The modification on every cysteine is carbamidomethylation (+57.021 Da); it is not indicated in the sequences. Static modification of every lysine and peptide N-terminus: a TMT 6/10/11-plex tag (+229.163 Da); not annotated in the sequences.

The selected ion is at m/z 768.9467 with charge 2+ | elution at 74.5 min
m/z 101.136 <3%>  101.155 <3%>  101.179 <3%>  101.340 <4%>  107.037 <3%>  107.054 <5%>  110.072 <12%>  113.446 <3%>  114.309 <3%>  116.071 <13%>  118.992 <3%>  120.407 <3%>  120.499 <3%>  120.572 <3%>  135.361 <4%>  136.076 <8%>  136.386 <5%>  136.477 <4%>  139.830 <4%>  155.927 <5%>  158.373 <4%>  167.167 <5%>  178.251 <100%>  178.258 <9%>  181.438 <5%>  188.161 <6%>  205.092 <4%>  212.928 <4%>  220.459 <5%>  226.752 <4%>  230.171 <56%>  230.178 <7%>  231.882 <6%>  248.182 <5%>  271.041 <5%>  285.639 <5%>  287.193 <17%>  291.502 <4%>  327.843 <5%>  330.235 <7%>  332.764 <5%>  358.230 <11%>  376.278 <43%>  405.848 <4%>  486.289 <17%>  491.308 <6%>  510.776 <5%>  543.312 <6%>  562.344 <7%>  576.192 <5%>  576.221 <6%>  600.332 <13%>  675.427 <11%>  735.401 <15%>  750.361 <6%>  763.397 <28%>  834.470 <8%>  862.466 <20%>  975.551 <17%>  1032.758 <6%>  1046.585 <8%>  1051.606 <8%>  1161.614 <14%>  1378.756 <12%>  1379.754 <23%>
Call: GAQGGYVLADK [secure]
PTMs: only the fixed ones | Monoisotopic mass: 1535.8713 Da | Matched intensity: 48% | Cleavages seen: 10 of 10 | From protein: Transcriptional regulator, BadM/Rrf2 family (Dhaf_1145, B8G0Y9) | Residues: 60-70 | Residues the ladder does not order: none
Assigned peaks: 376.28 -> y1, 491.31 -> y2, 562.34 -> y3, 675.43 -> y4, 1051.61 -> y8, 287.19 -> b1, 358.23 -> b2, 486.29 -> b3, 543.31 -> b4, 600.33 -> b5, 763.40 -> b6, 862.47 -> b7, 975.55 -> b8, 1046.59 -> b9, 1161.61 -> b10, 330.24 -> a2, 735.40 -> a6, 834.47 -> a7, 136.08 -> Y immonium, 230.17 -> whole tag

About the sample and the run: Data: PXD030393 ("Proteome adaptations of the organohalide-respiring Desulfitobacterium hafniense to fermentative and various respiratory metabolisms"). Organism: Desulfitobacterium hafniense DCB-2. The sample: strain: DCB-2; material: cells; extract: OFF-Gel peptide fraction; fraction: 05. Digestion protease: trypsin. Instrument and fragmentation method: Orbitrap Fusion Lumos, HCD.